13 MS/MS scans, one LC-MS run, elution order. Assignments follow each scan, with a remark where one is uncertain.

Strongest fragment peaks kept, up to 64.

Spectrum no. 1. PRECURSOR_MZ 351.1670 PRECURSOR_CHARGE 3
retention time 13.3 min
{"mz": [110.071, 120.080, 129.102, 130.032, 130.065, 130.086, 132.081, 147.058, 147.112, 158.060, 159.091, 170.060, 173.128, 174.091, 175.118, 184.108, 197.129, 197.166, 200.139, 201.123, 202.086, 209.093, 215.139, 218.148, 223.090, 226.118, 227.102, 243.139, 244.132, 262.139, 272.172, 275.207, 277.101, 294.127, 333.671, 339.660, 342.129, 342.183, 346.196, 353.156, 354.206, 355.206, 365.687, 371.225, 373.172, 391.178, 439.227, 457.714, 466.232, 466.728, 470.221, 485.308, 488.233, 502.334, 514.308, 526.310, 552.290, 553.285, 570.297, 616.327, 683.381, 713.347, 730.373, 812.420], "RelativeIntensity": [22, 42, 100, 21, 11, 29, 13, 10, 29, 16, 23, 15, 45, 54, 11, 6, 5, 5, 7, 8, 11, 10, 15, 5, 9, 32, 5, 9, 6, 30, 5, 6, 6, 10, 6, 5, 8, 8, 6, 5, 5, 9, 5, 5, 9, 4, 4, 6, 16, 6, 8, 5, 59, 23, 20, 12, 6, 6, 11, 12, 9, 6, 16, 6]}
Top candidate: C[+71.0371]FNKPEDK (very likely, 90%)
Protein's organism: Homo sapiens
Peak assignments:
- 120.080: immonium F
- 129.102: y1-H2O
- 130.086: y1-NH3
- 147.058: a1
- 147.112: y1
- 244.132: y2-H2O
- 262.139: y2
- 294.127: a2
- 342.129: int(PED)
- 365.687: y6++
- 373.172: y3-H2O
- 391.178: y3
- 439.227: y7++
- 470.221: y4-H2O
- 488.233: y4
- 616.327: y5
- 713.347: y6-NH3
- 730.373: y6

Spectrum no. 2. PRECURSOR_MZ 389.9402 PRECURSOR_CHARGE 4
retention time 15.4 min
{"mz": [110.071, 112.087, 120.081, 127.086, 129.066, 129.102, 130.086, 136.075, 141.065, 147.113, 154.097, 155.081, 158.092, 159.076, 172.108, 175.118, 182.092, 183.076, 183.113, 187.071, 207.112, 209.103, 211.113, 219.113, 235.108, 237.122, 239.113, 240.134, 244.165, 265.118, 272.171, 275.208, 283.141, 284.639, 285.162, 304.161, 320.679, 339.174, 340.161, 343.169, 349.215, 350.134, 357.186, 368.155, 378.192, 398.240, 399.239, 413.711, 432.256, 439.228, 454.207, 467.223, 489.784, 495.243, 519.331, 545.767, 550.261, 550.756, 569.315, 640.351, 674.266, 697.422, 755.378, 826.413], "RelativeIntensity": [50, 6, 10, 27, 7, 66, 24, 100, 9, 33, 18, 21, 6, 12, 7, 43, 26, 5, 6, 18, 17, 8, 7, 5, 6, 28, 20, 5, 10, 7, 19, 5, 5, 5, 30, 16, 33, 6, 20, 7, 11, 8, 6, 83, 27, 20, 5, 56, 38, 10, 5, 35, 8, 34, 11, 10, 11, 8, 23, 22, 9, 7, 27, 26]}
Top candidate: QAGE(-18.01)VTYADAHKER (toss-up, 60%); or QAGEVT(-18.01)YADAHKER (long shot, 25%); or none of these (long shot, 15%)
Protein's organism: Homo sapiens
Peak assignments (first sequence):
- 110.071: immonium H
- 112.087: immonium R-NH3
- 129.066: int(AG)
- 136.075: immonium Y
- 158.092: y1-NH3
- 159.076: int(AD-CO)
- 172.108: a2
- 175.118: y1
- 182.092: b2-H2O
- 183.076: b2-NH3
- 187.071: int(AD)
- 207.112: int(YA-CO)
- 209.103: int(AH)
- 235.108: int(YA)
- 237.122: int(TY-CO)
- 239.113: b3-H2O
- 265.118: int(TY)
- 285.162: y4++
- 304.161: y2
- 320.679: y5++
- 340.161: a4
- 350.134: int(YAD)
- 368.155: b4
- 378.192: y6++
- 413.711: y7++
- 432.256: y3
- 439.228: a5
- 467.223: b5
- 495.243: y8++
- 545.767: y9++
- 550.261: b6-H2O
- 569.315: y4
- 640.351: y5
- 755.378: y6
- 826.413: y7

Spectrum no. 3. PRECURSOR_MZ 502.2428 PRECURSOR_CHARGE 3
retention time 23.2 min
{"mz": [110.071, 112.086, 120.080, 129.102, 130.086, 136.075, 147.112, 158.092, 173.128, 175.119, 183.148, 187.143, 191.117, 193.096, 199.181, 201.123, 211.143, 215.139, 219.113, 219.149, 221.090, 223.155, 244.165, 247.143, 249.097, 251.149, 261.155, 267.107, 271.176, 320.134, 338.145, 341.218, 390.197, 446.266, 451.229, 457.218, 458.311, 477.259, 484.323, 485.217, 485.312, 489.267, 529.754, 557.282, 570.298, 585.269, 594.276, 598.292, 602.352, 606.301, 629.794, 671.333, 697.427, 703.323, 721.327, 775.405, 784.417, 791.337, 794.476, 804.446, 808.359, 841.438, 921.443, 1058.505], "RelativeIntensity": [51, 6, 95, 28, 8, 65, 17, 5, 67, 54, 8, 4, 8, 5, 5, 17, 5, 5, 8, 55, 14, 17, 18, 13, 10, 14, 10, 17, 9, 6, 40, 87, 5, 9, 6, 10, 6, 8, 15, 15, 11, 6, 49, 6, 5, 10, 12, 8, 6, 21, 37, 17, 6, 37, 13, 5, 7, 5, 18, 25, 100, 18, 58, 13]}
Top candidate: VFAEHISDEC[+71.0371]KR (very likely, 90%)
Protein's organism: Homo sapiens
Peak assignments:
- 110.071: immonium H
- 112.086: immonium R-NH3
- 120.080: immonium F
- 158.092: y1-NH3
- 173.128: int(IS-CO)
- 175.119: y1
- 191.117: int(FA-CO)
- 201.123: int(IS)
- 219.113: int(FA)
- 219.149: a2
- 223.155: int(HI-CO)
- 247.143: b2
- 249.097: int(EH-H2O)
- 251.149: int(HI)
- 267.107: int(EH)
- 320.134: int(AEH-H2O)
- 338.145: int(AEH)
- 451.229: int(AEHI)
- 477.259: y3
- 529.754: y8++
- 585.269: y9-H2O++
- 594.276: y9++
- 606.301: y4
- 629.794: y10++
- 703.323: y11++
- 721.327: y5
- 791.337: y6-NH3
- 808.359: y6
- 921.443: y7
- 1058.505: y8

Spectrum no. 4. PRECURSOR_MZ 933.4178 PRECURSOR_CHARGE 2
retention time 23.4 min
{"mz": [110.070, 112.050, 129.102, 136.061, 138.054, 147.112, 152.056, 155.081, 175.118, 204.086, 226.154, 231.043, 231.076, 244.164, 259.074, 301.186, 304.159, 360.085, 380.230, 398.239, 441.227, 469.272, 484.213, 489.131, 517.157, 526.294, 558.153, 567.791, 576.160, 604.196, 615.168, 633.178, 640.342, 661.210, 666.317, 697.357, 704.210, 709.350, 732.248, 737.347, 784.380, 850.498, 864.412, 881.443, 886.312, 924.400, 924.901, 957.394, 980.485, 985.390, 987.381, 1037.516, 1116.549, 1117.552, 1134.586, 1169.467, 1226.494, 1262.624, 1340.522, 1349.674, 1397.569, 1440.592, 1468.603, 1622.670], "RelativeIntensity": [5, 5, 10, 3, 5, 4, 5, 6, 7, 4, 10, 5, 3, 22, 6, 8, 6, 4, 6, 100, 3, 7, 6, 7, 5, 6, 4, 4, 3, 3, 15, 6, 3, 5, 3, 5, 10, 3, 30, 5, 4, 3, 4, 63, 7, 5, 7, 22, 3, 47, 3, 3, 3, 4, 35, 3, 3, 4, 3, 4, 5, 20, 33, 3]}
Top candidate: M(+15.99)E(-18.01)EESGAPGVPSGNGAPGPK (likely, 75%); or M(+15.99)EEE(-18.01)SGAPGVPSGNGAPGPK (long shot, 5%); or M(+15.99)EE(-18.01)ESGAPGVPSGNGAPGPK (long shot, 5%)
Protein's organism: Homo sapiens
Peak assignments (first sequence):
- 129.102: y1-H2O
- 147.112: y1
- 155.081: int(PG)
- 226.154: y2-H2O
- 231.076: a2
- 244.164: y2
- 259.074: b2
- 301.186: y3
- 380.230: y4-H2O
- 398.239: y4
- 441.227: y10++
- 469.272: y5
- 484.213: int(PSGNGA)
- 517.157: b4
- 526.294: y6
- 567.791: y13++
- 604.196: b5
- 640.342: y7
- 661.210: b6
- 697.357: y8
- 732.248: b7
- 784.380: y9
- 864.412: y10-NH3
- 881.443: y10
- 886.312: b9
- 924.400: precursor-H2O++
- 924.901: precursor-NH3++
- 957.394: a10
- 985.390: b10
- 1117.552: y13-NH3
- 1134.586: y13
- 1169.467: b12
- 1226.494: b13
- 1262.624: y15
- 1340.522: b14
- 1349.674: y16
- 1397.569: b15
- 1440.592: a16
- 1468.603: b16
- 1622.670: b18

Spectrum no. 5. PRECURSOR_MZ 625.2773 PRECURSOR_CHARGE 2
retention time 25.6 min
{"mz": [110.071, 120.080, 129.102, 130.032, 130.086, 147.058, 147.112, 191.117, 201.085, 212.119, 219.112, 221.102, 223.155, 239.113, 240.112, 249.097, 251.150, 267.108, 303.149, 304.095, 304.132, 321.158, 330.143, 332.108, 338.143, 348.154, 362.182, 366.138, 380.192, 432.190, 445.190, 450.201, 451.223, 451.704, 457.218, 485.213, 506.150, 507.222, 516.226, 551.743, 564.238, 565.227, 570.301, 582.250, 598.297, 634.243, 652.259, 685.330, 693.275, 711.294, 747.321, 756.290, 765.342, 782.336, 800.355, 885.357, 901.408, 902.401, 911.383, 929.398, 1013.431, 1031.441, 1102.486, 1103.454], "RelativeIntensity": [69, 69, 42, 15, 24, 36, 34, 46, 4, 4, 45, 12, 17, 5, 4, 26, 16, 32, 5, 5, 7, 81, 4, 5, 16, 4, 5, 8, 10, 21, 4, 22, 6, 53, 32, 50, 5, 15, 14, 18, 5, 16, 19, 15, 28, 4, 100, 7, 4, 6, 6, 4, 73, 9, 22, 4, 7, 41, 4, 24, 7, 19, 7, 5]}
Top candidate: FAEHISDEC[+71.0371]K (very likely, 90%)
Protein's organism: Homo sapiens
Peak assignments:
- 110.071: immonium H
- 120.080: immonium F
- 129.102: y1-H2O
- 130.086: y1-NH3
- 147.112: y1
- 191.117: a2
- 201.085: int(AE)
- 219.112: b2
- 223.155: int(HI-CO)
- 239.113: int(EH-CO)
- 249.097: int(EH-H2O)
- 251.150: int(HI)
- 267.108: int(EH)
- 303.149: y2-H2O
- 304.095: int(EC[+71.0371])
- 304.132: y2-NH3
- 321.158: y2
- 330.143: b3-H2O
- 332.108: int(SDE)
- 338.143: int(AEH)
- 348.154: b3
- 362.182: int(EHI-H2O)
- 380.192: int(EHI)
- 432.190: y3-H2O
- 445.190: int(ISDE)
- 450.201: y3
- 451.704: y7++
- 457.218: a4
- 485.213: b4
- 506.150: int(SDEC[+71.0371])
- 507.222: y8-H2O++
- 516.226: y8++
- 551.743: y9++
- 565.227: y4
- 570.301: a5
- 598.297: b5
- 634.243: y5-H2O
- 652.259: y5
- 685.330: b6
- 765.342: y6
- 800.355: b7
- 901.408: a8
- 902.401: y7
- 911.383: b8-H2O
- 929.398: b8
- 1013.431: y8-H2O
- 1031.441: y8
- 1102.486: y9

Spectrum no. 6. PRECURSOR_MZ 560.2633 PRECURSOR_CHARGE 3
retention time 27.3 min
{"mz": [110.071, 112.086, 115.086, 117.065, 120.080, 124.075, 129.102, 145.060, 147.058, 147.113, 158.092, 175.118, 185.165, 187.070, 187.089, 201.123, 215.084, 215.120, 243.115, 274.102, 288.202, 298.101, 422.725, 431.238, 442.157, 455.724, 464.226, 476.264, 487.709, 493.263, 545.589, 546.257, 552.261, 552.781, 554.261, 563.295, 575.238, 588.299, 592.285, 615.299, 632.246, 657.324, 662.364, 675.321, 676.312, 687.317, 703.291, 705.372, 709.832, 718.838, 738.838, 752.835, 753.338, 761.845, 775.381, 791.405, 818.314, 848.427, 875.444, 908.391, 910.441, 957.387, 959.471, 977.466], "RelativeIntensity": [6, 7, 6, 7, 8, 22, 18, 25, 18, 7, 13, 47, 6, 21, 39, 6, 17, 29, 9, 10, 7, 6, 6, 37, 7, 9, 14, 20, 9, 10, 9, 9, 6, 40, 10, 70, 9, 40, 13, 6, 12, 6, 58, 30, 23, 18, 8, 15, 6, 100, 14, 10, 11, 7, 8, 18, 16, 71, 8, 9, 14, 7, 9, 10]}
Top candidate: unidentified

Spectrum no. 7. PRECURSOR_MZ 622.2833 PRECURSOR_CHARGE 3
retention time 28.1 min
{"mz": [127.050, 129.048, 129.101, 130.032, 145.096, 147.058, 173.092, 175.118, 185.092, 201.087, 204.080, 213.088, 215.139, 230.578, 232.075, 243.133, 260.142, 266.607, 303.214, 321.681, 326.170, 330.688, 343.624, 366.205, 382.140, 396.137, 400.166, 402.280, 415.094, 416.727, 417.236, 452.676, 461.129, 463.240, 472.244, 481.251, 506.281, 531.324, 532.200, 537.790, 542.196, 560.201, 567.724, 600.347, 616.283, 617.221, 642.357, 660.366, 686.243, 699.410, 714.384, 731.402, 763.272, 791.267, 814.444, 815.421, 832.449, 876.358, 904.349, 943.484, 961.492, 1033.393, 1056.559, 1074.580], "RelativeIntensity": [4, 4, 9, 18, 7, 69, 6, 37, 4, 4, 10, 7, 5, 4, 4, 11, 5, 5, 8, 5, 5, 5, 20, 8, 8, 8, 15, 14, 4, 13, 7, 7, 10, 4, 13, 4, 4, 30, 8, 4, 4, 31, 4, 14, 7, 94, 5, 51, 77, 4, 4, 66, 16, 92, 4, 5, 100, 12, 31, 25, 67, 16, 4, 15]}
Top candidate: M[+15.9949]EDS[-18.0106]VGC[+71.0371]LETAEEVKR (long shot, 15%); or M[+15.9949]ED[-18.0106]SVGC[+71.0371]LETAEEVKR (long shot, 15%); or M[+15.9949]E[-18.0106]DSVGC[+71.0371]LETAEEVKR (long shot, 10%); or none of these (toss-up, 60%)
Peak assignments (first sequence):
- 145.096: int(TA-CO)
- 173.092: int(TA)
- 175.118: y1
- 201.087: int(AE)
- 204.080: int(GC[+71.0371]-CO)
- 213.088: b2-CH4SO
- 215.139: int(LE-CO)
- 232.075: int(GC[+71.0371])
- 243.133: int(LE)
- 303.214: y2
- 321.681: y5-H2O++
- 330.688: y5++
- 366.205: y6++
- 400.166: int(S[-18.0106]VGC[+71.0371])
- 402.280: y3
- 416.727: y7++
- 461.129: b4
- 472.244: y8-H2O++
- 481.251: y8++
- 531.324: y4
- 537.790: y9++
- 542.196: b5-H2O
- 560.201: b5
- 616.283: precursor-H2O+++
- 617.221: b6
- 642.357: y5-H2O
- 660.366: y5
- 714.384: y6-NH3
- 731.402: y6
- 763.272: a7
- 791.267: b7
- 814.444: y7-H2O
- 815.421: y7-NH3
- 832.449: y7
- 876.358: a8
- 904.349: b8
- 943.484: y8-H2O
- 961.492: y8
- 1033.393: b9
- 1056.559: y9-H2O
- 1074.580: y9

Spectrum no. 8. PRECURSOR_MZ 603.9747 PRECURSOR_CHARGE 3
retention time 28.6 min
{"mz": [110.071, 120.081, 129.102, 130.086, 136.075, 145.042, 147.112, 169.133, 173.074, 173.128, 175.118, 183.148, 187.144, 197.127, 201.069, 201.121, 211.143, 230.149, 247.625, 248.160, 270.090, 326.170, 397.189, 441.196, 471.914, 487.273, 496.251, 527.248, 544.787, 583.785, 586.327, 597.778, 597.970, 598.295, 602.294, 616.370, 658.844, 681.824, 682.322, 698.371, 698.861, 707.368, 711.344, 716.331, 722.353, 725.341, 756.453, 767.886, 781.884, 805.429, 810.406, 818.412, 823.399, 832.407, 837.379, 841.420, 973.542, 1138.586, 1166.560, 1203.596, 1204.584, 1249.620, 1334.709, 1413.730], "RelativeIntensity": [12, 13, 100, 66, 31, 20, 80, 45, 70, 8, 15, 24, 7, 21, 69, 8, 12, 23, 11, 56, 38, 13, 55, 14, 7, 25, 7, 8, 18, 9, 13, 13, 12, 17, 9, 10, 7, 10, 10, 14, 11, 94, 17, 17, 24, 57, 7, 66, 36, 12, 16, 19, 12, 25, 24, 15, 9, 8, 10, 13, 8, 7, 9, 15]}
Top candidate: none found

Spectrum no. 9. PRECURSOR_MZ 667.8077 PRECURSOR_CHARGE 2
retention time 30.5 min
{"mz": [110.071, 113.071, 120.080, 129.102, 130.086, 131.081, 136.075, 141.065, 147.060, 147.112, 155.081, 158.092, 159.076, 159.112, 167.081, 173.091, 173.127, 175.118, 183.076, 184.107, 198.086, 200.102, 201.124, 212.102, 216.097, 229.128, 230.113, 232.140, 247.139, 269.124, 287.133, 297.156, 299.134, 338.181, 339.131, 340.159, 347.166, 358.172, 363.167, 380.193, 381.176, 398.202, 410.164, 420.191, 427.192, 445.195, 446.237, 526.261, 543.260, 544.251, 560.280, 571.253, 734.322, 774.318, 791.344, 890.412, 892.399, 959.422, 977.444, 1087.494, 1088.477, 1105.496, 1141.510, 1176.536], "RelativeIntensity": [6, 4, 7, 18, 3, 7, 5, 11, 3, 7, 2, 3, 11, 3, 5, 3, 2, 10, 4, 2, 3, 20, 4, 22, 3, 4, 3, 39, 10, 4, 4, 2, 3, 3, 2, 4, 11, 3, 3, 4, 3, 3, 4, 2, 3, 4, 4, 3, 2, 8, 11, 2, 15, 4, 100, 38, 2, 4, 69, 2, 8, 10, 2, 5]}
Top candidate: GTAQSVGC[+71.0371]NVDGR (very likely, 90%)
Protein's organism: Homo sapiens
Peak assignments:
- 131.081: a2
- 141.065: b2-H2O
- 155.081: int(TA-H2O)
- 158.092: y1-NH3
- 159.076: b2
- 173.091: int(TA)
- 175.118: y1
- 198.086: int(QS-H2O)
- 200.102: int(AQ)
- 212.102: b3-H2O
- 216.097: int(QS)
- 230.113: b3
- 232.140: y2
- 269.124: int(AQS-H2O)
- 287.133: int(AQS)
- 340.159: b4-H2O
- 347.166: y3
- 358.172: b4
- 427.192: b5-H2O
- 446.237: y4
- 526.261: b6-H2O
- 544.251: y10-H2O++
- 560.280: y5
- 734.322: y6
- 774.318: y7-NH3
- 791.344: y7
- 890.412: y8
- 977.444: y9
- 1087.494: y10-H2O
- 1088.477: y10-NH3
- 1105.496: y10
- 1176.536: y11

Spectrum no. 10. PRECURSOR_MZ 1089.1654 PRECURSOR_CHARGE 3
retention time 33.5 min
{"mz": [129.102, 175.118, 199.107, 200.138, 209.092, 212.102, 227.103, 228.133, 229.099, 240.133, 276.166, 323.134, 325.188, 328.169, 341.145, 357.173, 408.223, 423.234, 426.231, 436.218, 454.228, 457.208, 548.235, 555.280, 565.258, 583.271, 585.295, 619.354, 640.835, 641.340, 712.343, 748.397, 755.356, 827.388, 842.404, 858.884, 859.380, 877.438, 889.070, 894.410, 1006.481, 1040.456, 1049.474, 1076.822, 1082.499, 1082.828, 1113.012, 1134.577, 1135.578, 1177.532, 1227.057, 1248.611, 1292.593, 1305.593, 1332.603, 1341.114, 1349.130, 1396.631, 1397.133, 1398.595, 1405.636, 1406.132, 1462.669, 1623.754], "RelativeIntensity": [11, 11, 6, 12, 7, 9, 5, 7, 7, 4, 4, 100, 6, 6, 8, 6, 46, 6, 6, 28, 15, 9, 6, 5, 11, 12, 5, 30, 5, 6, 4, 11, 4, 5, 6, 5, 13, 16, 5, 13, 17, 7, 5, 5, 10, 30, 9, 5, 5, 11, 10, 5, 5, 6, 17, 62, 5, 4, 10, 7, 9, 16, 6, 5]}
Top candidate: EPNLEPMVEKQESENSC[+71.0371]NKEEEPVFTR picked at isotope +2 (very likely, 90%)
Protein's organism: Homo sapiens
Peak assignments:
- 175.118: y1
- 199.107: a2
- 200.138: int(NL-CO)
- 209.092: b2-H2O
- 212.102: int(PN)
- 227.103: b2
- 228.133: int(NL)
- 229.099: int(PM)
- 276.166: y2
- 323.134: b3-H2O
- 325.188: int(PNL)
- 328.169: int(PMV)
- 341.145: b3
- 423.234: y3
- 426.231: a4
- 436.218: b4-H2O
- 454.228: b4
- 457.208: int(EPMV)
- 555.280: a5
- 565.258: b5-H2O
- 583.271: b5
- 619.354: y5
- 748.397: y6
- 755.356: y12++
- 877.438: y7
- 1006.481: y8
- 1040.456: y17-NH3++
- 1082.499: precursor-H2O+++
- 1082.828: precursor-NH3+++
- 1113.012: y18++
- 1134.577: y9
- 1135.578: y9 13C
- 1177.532: y19++
- 1227.057: y20++
- 1248.611: y10
- 1292.593: y21++
- 1332.603: y22-NH3++
- 1341.114: y22++
- 1396.631: y23-H2O++
- 1397.133: y23-NH3++
- 1405.636: y23++
- 1406.132: y23++ 13C
- 1623.754: y13

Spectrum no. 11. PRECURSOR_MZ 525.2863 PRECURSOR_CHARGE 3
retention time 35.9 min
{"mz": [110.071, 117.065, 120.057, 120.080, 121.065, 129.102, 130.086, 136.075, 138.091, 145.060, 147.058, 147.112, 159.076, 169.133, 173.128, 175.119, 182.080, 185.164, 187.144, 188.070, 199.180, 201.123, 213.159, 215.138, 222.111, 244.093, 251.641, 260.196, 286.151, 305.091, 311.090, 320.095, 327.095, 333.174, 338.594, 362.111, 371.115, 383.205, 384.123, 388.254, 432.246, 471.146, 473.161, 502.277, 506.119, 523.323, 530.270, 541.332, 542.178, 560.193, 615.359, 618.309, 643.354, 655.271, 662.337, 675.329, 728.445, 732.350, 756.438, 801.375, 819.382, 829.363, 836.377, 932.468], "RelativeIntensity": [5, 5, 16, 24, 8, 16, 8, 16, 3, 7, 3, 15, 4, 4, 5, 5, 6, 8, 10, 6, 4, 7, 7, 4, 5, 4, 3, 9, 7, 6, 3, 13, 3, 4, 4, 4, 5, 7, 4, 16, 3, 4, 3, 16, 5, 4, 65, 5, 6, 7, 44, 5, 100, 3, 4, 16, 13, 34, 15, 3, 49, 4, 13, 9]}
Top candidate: IVLTNPVC[+71.0371]TEVGEK picked at isotope +1 (likely, 75%); or none of these (long shot, 25%)
Peak assignments:
- 129.102: y1-H2O
- 130.086: y1-NH3
- 147.112: y1
- 185.164: a2
- 213.159: b2
- 333.174: y3
- 432.246: y4
- 523.323: b5-H2O
- 541.332: b5
- 662.337: y6
- 836.377: y7

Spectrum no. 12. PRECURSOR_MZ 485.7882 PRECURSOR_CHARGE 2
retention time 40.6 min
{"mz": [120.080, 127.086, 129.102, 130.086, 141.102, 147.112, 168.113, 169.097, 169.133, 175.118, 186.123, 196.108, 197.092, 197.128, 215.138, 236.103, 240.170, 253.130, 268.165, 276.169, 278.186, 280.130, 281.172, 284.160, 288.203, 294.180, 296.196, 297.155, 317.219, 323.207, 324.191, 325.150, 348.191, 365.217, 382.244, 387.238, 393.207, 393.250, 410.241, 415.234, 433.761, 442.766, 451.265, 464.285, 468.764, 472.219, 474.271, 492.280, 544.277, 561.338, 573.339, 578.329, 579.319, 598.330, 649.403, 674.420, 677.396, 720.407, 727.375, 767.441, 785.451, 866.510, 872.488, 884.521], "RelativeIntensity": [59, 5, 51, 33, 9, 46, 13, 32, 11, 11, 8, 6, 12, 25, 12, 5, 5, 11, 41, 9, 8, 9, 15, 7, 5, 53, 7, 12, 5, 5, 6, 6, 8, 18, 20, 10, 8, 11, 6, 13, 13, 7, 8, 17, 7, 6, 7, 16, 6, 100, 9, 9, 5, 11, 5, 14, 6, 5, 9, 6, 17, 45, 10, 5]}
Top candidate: NVT(-18.01)LPAVFK (very likely, 85%); or none of these (long shot, 15%)
Formula: C47H75N11O11; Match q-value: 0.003; Protein's organism: Homo sapiens; Residues the ladder does not order: N1-T3
Peak assignments:
- 120.080: immonium F
- 129.102: y1-H2O
- 130.086: y1-NH3
- 141.102: int(PA-CO)
- 147.112: y1
- 169.097: int(PA)
- 169.133: int(T(-18.01)L-CO)
- 186.123: a2
- 196.108: b2-H2O
- 197.092: b2-NH3
- 197.128: int(T(-18.01)L)
- 268.165: int(PAV)
- 276.169: y2-H2O
- 278.186: int(VT(-18.01)L-H2O)
- 280.130: b3-NH3
- 281.172: y5++
- 294.180: y2
- 296.196: int(VT(-18.01)L)
- 297.155: b3
- 365.217: int(T(-18.01)LPA)
- 382.244: a4
- 393.250: y3
- 410.241: b4
- 415.234: int(PAVF)
- 464.285: y4
- 561.338: y5
- 578.329: b6
- 649.403: a7
- 674.420: y6
- 677.396: b7

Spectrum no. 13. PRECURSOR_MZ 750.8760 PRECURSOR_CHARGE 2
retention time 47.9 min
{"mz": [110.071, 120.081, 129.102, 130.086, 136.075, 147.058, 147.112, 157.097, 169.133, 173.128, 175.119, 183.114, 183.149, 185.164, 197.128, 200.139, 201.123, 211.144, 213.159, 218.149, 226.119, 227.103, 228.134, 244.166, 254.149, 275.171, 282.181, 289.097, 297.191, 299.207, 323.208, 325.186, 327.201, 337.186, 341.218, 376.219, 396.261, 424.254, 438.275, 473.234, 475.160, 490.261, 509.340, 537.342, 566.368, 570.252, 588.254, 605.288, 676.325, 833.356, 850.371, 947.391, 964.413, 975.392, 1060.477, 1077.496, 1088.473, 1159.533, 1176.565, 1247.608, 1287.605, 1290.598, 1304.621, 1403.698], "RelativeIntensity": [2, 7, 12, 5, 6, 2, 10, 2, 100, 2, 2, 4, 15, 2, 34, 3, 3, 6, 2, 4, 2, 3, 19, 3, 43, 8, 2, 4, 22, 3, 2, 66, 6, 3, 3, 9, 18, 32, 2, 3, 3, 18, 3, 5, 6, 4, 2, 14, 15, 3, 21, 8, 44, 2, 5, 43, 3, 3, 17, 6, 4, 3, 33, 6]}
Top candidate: PVGAVINC[+71.0371]ADNTGAK (very likely, 90%)
Protein's organism: Homo sapiens
Peak assignments:
- 129.102: y1-H2O
- 130.086: y1-NH3
- 147.112: y1
- 157.097: int(VG)
- 169.133: a2
- 185.164: int(VI-CO)
- 197.128: b2
- 200.139: y2-H2O
- 201.123: y2-NH3
- 213.159: int(VI)
- 218.149: y2
- 228.134: int(IN)
- 254.149: b3
- 275.171: y3
- 289.097: int(NC[+71.0371])
- 297.191: a4
- 325.186: b4
- 327.201: int(VIN)
- 341.218: int(GAVI)
- 376.219: y4
- 396.261: a5
- 424.254: b5
- 473.234: y5-NH3
- 475.160: int(NC[+71.0371]AD)
- 490.261: y5
- 509.340: a6
- 537.342: b6
- 605.288: y6
- 676.325: y7
- 850.371: y8
- 947.391: y9-NH3
- 964.413: y9
- 1060.477: y10-NH3
- 1077.496: y10
- 1159.533: y11-NH3
- 1176.565: y11
- 1247.608: y12
- 1287.605: y13-NH3
- 1304.621: y13
- 1403.698: y14

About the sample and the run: Species sampled: Homo sapiens. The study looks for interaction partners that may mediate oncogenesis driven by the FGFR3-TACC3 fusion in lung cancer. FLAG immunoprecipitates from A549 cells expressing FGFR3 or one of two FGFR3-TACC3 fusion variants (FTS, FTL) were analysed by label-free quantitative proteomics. RIPA lysis, anti-FLAG M2 bead immunoprecipitation, FASP trypsin digestion; nanoLC (C18, 60 min gradient) on Orbitrap Exploris 480 with FAIMS (-40/-60 V), DDA HCD, label-free. Conditions of this sample: strain: A549; material: cell lysate immunoprecipitate; genotype: FGFR3 overexpression; extract: anti-FLAG immunoprecipitation. Cleaved with trypsin. How were the spectra acquired? On Orbitrap Exploris 480, using HCD.